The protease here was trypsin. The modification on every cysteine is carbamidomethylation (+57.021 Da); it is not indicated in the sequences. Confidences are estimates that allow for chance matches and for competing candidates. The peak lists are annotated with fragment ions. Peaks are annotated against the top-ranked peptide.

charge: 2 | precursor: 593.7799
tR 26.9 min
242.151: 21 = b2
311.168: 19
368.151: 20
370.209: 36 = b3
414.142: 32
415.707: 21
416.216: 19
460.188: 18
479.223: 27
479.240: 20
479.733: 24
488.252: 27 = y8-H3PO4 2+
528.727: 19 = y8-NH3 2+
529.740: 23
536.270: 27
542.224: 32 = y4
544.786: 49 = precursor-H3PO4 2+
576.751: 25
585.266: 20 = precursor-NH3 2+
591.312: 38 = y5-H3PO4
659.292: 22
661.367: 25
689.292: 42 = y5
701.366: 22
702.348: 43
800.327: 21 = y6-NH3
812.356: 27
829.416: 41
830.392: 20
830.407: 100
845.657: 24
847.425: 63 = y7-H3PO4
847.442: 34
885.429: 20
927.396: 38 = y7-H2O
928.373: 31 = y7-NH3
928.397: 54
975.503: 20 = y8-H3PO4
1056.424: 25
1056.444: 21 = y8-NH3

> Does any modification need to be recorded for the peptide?
Yes, the peptide bears phosphorylation on S6.

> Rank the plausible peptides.
IQQQFS[Phospho]DLK, 99%

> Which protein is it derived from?
Pre-mRNA-processing factor 6 (PRPF6, O94906), residues 138 to 146.

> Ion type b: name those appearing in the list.
b2 and b3.